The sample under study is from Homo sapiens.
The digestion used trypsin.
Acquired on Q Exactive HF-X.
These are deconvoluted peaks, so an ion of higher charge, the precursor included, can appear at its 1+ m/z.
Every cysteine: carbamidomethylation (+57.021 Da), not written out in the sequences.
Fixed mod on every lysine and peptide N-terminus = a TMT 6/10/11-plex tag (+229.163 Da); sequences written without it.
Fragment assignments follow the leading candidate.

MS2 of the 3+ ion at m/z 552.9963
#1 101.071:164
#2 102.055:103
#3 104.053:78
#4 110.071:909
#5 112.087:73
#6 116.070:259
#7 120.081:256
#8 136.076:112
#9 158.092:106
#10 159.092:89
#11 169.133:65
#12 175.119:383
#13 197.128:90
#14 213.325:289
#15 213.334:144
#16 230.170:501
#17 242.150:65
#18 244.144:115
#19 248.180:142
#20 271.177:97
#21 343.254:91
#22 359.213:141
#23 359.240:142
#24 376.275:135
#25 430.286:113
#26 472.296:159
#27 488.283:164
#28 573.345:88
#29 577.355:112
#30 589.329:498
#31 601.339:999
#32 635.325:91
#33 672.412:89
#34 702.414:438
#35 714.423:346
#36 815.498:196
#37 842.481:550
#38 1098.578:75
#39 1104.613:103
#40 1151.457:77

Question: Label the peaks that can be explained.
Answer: 601.339 -> b_3; 842.481 -> b_5; 230.170 -> intact tag; 589.329 -> y_5; 702.414 -> y_6; 175.119 -> y_1; 714.423 -> b_4; 815.498 -> y_7; 488.283 -> y_4; 101.071 -> immonium Q; 472.296 -> b_2; 359.240 -> y_3; 359.213 -> b_1; 158.092 -> y_1-NH3; 102.055 -> immonium E; 271.177 -> y_2-NH3; 573.345 -> a_3; 112.087 -> immonium R-NH3; 242.150 -> internal-LQ

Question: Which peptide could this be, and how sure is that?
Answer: ELELQILTEAIR
Estimated confidence: 0.99
Also possible: none

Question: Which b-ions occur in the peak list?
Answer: b1, b2, b3, b4 and b5.